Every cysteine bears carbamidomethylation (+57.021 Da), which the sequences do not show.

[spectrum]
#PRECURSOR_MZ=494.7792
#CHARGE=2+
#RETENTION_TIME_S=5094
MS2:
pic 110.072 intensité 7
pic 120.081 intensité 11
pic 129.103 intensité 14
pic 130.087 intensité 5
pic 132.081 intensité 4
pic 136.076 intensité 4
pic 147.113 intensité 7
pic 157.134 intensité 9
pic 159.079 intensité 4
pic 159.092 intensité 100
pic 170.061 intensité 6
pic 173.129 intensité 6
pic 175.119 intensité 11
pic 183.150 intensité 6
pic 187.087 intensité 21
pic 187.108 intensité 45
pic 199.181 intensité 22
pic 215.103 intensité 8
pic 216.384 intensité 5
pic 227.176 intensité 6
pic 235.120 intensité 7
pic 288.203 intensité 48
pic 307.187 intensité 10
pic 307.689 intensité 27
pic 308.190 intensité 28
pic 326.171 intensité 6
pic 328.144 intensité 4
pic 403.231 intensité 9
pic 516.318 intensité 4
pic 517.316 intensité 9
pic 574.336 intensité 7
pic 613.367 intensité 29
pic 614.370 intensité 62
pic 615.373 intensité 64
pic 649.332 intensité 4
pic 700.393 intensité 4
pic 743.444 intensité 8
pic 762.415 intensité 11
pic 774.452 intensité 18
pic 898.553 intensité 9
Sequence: DVSLWAAVK - probable, 90%
Theoretical neutral mass: 987.5389 Da
Bond coverage: 3 of 8
From protein: C1GALT1-specific chaperone 1 (C1galt1c1, Q9JMG2)
Taxon: Mus musculus
Neutral mass: 987.544 Da
Matched peaks:
- 129.10: y1-H2O
- 130.09: y1-NH3
- 147.11: y1
- 159.09: immonium W
- 187.11: a2
- 215.10: b2
- 574.34: y5
- 774.45: y7

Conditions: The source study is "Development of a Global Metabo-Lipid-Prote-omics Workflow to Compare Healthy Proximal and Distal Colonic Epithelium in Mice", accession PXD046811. Sampled organism(s): Mus musculus. The sample: genotype: wild type; health: healthy. The digest was prepared with trypsin. MS/MS on Q Exactive HF-X, fragmentation by HCD.